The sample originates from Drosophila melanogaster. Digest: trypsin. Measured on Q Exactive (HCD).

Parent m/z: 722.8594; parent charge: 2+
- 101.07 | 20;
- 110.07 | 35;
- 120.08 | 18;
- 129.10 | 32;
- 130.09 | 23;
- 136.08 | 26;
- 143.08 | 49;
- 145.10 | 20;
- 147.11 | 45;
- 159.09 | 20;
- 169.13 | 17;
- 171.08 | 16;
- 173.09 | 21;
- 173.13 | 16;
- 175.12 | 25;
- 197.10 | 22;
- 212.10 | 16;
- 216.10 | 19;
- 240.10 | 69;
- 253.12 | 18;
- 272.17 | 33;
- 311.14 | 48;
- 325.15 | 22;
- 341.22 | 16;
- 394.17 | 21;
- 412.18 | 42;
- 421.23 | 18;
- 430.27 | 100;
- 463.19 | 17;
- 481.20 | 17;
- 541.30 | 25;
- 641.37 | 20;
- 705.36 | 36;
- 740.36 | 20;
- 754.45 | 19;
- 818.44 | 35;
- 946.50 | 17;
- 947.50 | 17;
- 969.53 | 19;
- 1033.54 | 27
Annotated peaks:
- imm Q, 101.07
- y1-18, 129.10
- y1-17, 130.09
- AT-28 internal, 145.10
- y1, 147.11
- AT internal, 173.09
- a2, 212.10
- SQ internal, 216.10
- b2, 240.10
- b3, 311.14
- b4-18, 394.17
- b4, 412.18
- y4, 430.27
- b5-18, 481.20
- y5-17, 541.30
- y6, 705.36
- b7, 740.36
- y7-64, 754.45
- y7, 818.44
- y8, 946.50
- y8 isotope, 947.50
- y9-64, 969.53
- y9, 1033.54
Candidate: (pyro)-QQATSQLM(ox)QPSVK (very strong, 99%)
Modified residues: cyclisation to pyroglutamate on the N-terminus and oxidation on M8 | Chemical formula: C60H101N17O22S | Precursor mass error: +1.0 ppm | Matched intensity: 65% | Cleavages seen: 8 of 12 | Organism: Drosophila melanogaster